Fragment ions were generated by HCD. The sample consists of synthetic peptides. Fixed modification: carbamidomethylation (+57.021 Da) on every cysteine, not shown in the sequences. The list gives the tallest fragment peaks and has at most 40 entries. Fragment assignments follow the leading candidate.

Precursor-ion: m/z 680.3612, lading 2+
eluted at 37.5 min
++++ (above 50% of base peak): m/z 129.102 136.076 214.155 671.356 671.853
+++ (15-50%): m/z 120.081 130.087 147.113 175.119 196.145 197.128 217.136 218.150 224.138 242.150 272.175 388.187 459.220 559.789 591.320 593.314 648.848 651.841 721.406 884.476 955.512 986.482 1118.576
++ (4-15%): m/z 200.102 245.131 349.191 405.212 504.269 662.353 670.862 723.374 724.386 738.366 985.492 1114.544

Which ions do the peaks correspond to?
  129.102 y1-H2O
  130.087 y1-NH3
  136.076 imm Y
  147.113 y1
  214.155 a2
  217.136 internal ML-CO
  218.150 y2
  224.138 b2-H2O
  242.150 b2
  245.131 internal ML
  349.191 y3
  388.187 b3-NH3
  405.212 b3
  459.220 b4-NH3
  504.269 internal KMLM
  559.789 y9²⁺
  593.314 y5
  671.356 precursor-H2O²⁺
  671.853 precursor-NH3²⁺
  721.406 y6
  884.476 y7
  955.512 y8
  1118.576 y9

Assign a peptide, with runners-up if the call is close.
- QLYAYKMLMAK	99%